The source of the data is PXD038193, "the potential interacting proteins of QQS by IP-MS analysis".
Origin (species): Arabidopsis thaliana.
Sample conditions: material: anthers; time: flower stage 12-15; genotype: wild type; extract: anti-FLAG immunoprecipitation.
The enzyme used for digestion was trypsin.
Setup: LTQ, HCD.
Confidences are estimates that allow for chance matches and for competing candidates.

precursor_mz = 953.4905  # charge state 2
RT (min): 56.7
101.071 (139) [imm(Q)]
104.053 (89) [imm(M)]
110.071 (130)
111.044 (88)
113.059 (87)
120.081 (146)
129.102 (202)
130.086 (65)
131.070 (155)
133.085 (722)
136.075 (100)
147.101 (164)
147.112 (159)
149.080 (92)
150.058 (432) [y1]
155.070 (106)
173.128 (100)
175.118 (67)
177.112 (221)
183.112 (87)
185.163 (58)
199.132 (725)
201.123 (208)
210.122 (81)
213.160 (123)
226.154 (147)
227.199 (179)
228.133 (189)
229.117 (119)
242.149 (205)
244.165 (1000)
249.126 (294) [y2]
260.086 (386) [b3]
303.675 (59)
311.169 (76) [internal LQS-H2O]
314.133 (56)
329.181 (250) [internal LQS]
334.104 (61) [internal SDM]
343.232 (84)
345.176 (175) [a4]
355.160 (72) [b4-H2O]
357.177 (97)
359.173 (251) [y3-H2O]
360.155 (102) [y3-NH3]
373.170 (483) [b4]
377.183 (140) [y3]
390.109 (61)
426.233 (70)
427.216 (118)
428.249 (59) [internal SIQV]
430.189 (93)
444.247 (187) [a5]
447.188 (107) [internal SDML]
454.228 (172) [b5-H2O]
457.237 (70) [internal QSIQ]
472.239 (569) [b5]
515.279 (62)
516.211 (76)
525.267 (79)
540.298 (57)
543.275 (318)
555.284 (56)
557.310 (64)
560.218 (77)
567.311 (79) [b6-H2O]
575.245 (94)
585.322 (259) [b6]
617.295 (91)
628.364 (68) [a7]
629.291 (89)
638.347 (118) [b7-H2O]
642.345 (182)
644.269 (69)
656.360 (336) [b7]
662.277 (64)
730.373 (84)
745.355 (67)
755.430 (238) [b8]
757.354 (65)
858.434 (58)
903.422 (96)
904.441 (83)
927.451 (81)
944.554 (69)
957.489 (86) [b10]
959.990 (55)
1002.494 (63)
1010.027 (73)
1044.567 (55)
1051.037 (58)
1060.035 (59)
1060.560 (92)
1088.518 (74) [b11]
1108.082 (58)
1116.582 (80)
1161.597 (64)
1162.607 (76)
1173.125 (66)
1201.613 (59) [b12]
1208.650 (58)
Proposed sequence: SGDLVIAVSDMLQSIQVM - confident, 99%
PTMs: none | Formula: C81H140N20O28S2 | Theoretical neutral mass: 1904.9587 Da | Bonds covered: 12 of 17 | Neutral mass: 1904.966 Da | Order taken from the database: S1-D3, S9-D10, Q13-I15